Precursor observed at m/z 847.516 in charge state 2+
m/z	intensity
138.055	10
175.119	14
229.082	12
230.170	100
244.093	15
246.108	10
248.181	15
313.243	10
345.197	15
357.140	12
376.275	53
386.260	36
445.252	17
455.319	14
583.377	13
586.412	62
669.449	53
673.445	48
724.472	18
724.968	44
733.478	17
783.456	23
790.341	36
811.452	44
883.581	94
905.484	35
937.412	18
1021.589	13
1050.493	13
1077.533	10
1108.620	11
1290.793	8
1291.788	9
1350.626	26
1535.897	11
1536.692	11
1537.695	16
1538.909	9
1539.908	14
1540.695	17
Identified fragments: 229.082 is b(2), 230.170 is cleaved tag, 244.093 is internal-DQ, 357.140 is b(3), 376.275 is y(1), 455.319 is internal-PK[TMT6plex], 583.377 is internal-QPK[TMT6plex], 586.412 is y(3), 669.449 is y(8)++, 673.445 is y(4), 724.472 is y(9)-H2O++, 724.968 is y(9)-NH3++, 733.478 is y(9)++, 783.456 is a(5), 811.452 is b(5), 883.581 is y(6), 1021.589 is b(7), 1108.620 is b(8)
Peptide matches:
#1 [Acetyl]-ADQPK[TMT6plex]PISPLK[TMT6plex], very strong
Modifications: acetylation on the N-terminus, a TMT 6/10/11-plex tag on K5 and a TMT 6/10/11-plex tag on K11
Formula: C72[13C]8H134N16[15N]2O21
Calculated mass: 1693.0180 Da
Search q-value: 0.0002
Species: Homo sapiens
Observed mass: 1693.017 Da
Stretches of unproven order: A1-D2, P4-K5, P6-I7, P9-L10

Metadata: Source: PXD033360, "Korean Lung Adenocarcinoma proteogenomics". The sample was taken from Homo sapiens. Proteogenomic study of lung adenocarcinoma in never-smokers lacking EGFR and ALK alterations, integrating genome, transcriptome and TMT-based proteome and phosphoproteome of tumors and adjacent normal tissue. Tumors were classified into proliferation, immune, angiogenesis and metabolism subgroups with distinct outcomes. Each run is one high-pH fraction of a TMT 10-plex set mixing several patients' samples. Sample details: material: lung tissue; clinical group: never-smoker lung adenocarcinoma without EGFR or ALK alteration; extract: tryptic peptides, high-pH reversed-phase fraction, global proteome; fraction: 1. For digestion, trypsin was used. Acquisition: HCD on Q Exactive.